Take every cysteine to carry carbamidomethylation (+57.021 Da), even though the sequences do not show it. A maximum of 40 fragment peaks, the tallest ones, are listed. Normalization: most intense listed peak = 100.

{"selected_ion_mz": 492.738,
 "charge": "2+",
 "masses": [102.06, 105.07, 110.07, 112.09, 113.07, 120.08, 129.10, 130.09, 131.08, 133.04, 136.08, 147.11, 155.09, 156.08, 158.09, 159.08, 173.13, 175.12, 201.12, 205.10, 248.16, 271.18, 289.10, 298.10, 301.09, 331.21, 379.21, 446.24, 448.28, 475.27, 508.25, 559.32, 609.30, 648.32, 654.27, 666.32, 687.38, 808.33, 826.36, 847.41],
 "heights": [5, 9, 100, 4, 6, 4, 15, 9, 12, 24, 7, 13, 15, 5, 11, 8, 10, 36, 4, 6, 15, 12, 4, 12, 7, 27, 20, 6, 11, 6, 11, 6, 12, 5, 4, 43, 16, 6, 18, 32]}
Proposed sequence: HCQLDVGR
Estimated confidence: 0.99
Other possibilities: n/a
Mods: only the fixed ones; Molecular formula: C39H65N15O13S; Calculated monoisotopic mass: 983.4607 Da; Matched intensity: 49%; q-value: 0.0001; Protein's organism: Rattus norvegicus; Neutral mass: 983.461 Da
Ion assignments:
H immonium 110.07
R-17 immonium 112.09
C(cam) immonium 133.04
y(1)-17 158.09
y(1) 175.12
internal CQ 289.10
b(2) 298.10
y(3) 331.21
y(4) 446.24
y(5) 559.32
b(5) 654.27
y(6) 687.38
y(7) 847.41

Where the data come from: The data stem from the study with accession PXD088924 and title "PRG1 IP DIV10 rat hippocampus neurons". Sample origin: Rattus norvegicus. Experimental condition: material: primary hippocampal neurons, immunoprecipitate; time: 10 days in vitro. Protease: trypsin. Data acquired on Q Exactive HF-X. Where isotope peaks gave a fragment's charge, it was converted to its singly charged m/z.